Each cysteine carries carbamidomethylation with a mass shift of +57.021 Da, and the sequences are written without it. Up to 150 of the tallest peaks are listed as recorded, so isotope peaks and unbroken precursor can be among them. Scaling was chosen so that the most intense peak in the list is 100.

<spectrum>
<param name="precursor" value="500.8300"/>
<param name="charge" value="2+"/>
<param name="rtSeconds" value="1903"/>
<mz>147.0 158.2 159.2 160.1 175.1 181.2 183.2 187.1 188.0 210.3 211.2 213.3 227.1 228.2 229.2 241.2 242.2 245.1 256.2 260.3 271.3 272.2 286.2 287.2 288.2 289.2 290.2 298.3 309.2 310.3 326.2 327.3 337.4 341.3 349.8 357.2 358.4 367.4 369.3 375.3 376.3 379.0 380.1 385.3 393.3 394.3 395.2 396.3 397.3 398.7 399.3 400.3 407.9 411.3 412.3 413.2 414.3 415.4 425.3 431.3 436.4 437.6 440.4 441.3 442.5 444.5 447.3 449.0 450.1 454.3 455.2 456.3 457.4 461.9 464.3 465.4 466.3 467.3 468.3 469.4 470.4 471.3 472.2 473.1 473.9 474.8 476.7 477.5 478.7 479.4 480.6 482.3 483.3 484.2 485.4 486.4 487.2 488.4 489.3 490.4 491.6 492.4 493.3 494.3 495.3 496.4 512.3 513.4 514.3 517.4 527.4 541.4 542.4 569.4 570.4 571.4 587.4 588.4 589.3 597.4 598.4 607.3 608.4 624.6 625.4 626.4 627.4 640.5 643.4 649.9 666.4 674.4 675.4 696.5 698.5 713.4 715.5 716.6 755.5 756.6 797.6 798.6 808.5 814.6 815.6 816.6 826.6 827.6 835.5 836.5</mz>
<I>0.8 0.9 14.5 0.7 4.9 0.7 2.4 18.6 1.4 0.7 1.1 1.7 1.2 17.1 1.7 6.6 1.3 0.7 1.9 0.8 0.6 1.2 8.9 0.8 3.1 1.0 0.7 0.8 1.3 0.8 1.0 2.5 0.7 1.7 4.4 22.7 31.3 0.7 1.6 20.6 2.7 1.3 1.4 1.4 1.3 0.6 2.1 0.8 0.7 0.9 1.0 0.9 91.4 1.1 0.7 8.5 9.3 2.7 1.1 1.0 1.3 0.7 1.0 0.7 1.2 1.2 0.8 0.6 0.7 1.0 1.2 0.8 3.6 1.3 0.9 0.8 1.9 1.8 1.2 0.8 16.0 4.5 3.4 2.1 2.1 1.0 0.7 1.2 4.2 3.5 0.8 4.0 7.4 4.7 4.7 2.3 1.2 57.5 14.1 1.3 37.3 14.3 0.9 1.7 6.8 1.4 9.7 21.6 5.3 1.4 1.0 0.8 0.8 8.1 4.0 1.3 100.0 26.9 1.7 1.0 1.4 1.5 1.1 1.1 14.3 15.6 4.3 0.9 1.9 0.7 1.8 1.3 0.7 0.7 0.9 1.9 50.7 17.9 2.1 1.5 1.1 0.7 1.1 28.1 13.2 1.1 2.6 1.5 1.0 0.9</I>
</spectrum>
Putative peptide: SVVKVLSLR [99%]
Monoisotopic mass: 999.6441 Da
Error: +1.4 ppm
Bond coverage: 8 of 8
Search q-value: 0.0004
Order not fixed by the main ion series: none
Matched peaks: y5 587.4 | y7 2+ 407.9 | y4 488.4 | y6 715.5 | precursor-H2O 2+ 491.6 | y6 2+ 358.4 | y7 814.6 | y5 isotope 588.4 | y3-H2O or b7 2+ 357.2 | b5 513.4 | y3 375.3 | b2 187.1 | y6 isotope 716.6 | y4-H2O 470.4 | b6 626.4 | a2 159.2 | y4 isotope 489.3 | y7 isotope 815.6 | b4 414.3 | b3 286.2 | y5-H2O 569.4 | b5-H2O 495.3 | b5 isotope 514.3 | y1 175.1 | b6 isotope 627.4 | y8 2+ 457.4 | y2 288.2 | b4 isotope 415.4 | y3 isotope 376.3 | b8 826.6 | b8 isotope 827.6

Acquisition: Conditions of this sample: run type: standard; material: synthetic tryptic peptide pool. Mass spectrometer: Orbitrap Fusion ETD. Fragmentation method: CID. Fragment tolerance: 0.5 m/z. Sample: chemically synthesised peptides.